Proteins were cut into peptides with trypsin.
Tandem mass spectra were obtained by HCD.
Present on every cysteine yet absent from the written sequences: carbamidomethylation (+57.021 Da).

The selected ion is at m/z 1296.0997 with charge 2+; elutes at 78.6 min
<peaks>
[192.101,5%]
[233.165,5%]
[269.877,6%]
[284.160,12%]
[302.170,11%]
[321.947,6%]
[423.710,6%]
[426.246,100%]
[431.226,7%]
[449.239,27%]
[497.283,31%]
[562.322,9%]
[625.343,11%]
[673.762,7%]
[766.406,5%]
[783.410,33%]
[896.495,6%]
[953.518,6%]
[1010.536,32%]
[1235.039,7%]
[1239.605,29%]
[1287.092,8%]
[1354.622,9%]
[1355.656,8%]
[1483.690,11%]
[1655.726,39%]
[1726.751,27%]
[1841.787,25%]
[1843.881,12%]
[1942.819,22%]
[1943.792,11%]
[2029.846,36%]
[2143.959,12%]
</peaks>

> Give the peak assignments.
426.246 → y4+
1655.726 → y19+
783.410 → y9+
1010.536 → y12+
497.283 → y5+
1239.605 → y15+
449.239 → b4+
1726.751 → y20+
1841.787 → y21+
1942.819 → y22+
284.160 → b3-H2O+
302.170 → b3+
625.343 → y7+
562.322 → b5+
1354.622 → y16+
1287.092 → p-H2O++
431.226 → b4-H2O+
953.518 → y11+
896.495 → y10+

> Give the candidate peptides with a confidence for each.
STLFLSTDAGDEDGGDGGLGTGAAPGPR
Posterior probability: 99%
Could also be: nothing close

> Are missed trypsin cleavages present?
Zero.

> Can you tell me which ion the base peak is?
That peak, m/z 426.246, is y4+: the last 4 residues (PGPR), charge 1+.

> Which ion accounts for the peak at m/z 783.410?
m/z 783.410 corresponds to y9+, i.e. the last 9 residues (GTGAAPGPR), charge 1+.

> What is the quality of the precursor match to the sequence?
m/z calculated: 1296.0964. Resulting error: +2.5 ppm.